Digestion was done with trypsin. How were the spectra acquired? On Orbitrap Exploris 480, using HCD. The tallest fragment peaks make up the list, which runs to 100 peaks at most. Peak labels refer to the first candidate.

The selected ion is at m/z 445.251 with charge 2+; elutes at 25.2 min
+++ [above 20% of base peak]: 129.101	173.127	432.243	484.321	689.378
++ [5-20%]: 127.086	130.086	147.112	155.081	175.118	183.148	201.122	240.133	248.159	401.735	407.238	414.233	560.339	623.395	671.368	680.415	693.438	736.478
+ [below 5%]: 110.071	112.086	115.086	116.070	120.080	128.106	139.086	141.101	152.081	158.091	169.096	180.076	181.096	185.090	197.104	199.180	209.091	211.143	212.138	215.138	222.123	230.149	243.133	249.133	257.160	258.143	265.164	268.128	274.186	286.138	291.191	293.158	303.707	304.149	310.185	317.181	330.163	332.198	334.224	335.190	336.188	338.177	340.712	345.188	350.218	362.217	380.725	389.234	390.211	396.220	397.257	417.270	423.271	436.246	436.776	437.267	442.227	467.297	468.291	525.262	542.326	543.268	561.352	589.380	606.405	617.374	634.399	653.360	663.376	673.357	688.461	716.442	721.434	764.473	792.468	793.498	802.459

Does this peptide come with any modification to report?
Negative.

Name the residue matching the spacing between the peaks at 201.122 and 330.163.
The difference is 129.041, which corresponds to glutamate (E), residue mass 129.043.

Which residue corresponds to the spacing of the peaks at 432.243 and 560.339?
The gap is 128.096, which matches lysine (K), residue mass 128.095.

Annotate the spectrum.
147.112 is y1 | 248.159 is y2 | 335.190 is y3 | 432.243 is y4 | 560.339 is y5 | 689.378 is y6 | 802.459 is y7 | 401.735 is y7^2 | 201.122 is b2 | 330.163 is b3 | 129.101 is y1-H2O | 130.086 is y1-NH3 | 230.149 is y2-H2O | 317.181 is y3-H2O | 414.233 is y4-H2O | 542.326 is y5-H2O | 671.368 is y6-H2O | 336.188 is y6-H2O^2 | 173.127 is a2 | 436.246 is precursor-H2O^2 | 185.090 is internal PS | 215.138 is internal LE-CO | 240.133 is internal EK-H2O | 243.133 is internal LE | 258.143 is internal EK | 268.128 is internal PST-H2O | 286.138 is internal PST | 442.227 is internal EKPS

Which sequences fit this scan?
* SLEKPSTK | confident, 99%

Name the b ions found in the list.
b2 and b3.